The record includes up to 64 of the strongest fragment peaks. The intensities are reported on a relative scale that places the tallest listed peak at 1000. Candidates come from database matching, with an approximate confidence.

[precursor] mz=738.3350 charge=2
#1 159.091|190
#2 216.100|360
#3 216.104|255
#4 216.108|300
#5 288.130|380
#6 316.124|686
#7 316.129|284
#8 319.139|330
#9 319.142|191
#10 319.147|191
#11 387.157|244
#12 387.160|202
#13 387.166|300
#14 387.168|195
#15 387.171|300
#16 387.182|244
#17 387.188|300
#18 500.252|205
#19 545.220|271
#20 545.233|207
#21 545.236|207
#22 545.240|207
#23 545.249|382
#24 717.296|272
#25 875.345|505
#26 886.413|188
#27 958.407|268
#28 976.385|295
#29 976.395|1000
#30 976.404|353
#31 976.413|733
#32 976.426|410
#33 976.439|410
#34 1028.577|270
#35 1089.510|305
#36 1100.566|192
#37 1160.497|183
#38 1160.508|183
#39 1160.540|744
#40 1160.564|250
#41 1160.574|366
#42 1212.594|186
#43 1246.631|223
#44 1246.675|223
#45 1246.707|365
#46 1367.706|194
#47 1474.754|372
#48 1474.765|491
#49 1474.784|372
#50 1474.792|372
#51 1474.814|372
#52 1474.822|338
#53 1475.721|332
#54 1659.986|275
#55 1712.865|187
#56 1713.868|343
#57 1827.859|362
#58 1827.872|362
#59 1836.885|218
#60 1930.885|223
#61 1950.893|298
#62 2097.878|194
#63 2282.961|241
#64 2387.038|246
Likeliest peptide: WEAITGTGDPEHY (0.99)
Mods: none
Molecular formula: C66H90N16O23
Theoretical neutral mass: 1474.6365 Da
Share of listed intensity explained: 22%
Bond coverage: 7 of 12
Source protein: Cation-independent mannose-6-phosphate receptor (IGF2R, P11717)
Residues: 1391-1403
Order taken from the database: W1-E2, G6-T7, G8-D9, P10-E11, H12-Y13
Fragment ions: [(159.091, "immonium W"), (216.100, "GTG internal"), (288.130, "a2"), (316.129, "b2"), (319.139, "y2"), (387.166, "b3"), (500.252, "b4"), (545.236, "y4"), (545.249, "y10++"), (717.296, "y6"), (875.345, "y8"), (958.407, "y9-H2O"), (976.404, "y9"), (1089.510, "y10"), (1160.508, "y11")]

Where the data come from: The biological material was derived from Homo sapiens. Experimental condition: run type: fraction series; strain: IHW09063; material: HLA-homozygous B lymphoblastoid cells; medium: RPMI with 15% fetal bovine serum and sodium pyruvate; extract: HLA-DQ-bound peptides (SPVL3 antibody affinity eluate); fraction: RP-HPLC fraction 20. Measurement was carried out with no protease digestion. MS instrument: TripleTOF 5600.